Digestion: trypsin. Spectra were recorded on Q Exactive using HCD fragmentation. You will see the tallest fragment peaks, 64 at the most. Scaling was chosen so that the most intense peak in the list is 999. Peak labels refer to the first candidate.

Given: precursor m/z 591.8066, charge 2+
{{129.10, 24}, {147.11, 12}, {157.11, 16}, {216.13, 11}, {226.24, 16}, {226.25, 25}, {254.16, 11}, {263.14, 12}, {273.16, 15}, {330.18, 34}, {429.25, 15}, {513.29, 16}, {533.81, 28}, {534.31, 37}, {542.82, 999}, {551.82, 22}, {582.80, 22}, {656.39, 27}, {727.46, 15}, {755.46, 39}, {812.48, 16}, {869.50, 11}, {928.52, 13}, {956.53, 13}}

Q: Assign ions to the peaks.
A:
147.11 → y(1)
254.16 → b(2)
656.39 → b(6)
755.46 → b(7)
812.48 → b(8)
869.50 → b(9)
129.10 → y(1)-H2O
216.13 → y(2)-H3PO4
273.16 → y(3)-H3PO4
330.18 → y(4)-H3PO4
429.25 → y(5)-H3PO4
928.52 → y(10)-H3PO4
727.46 → a(7)
542.82 → precursor-H3PO4²⁺
582.80 → precursor-H2O²⁺

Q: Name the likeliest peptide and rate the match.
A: {"RPFAAIVGGS(ph)K": 0.99}

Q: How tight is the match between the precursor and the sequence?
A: Calculation gives m/z 591.8052, hence an error of +2.4 ppm.

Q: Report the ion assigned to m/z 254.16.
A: The peak at m/z 254.16 is the ion b(2), which here means the first 2 residues (RP), charge 1+.

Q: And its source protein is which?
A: Phosphoglycerate kinase 1, chloroplastic (PGK1, Q9LD57), residues 267 to 277; number of other genes with the same peptide: 2.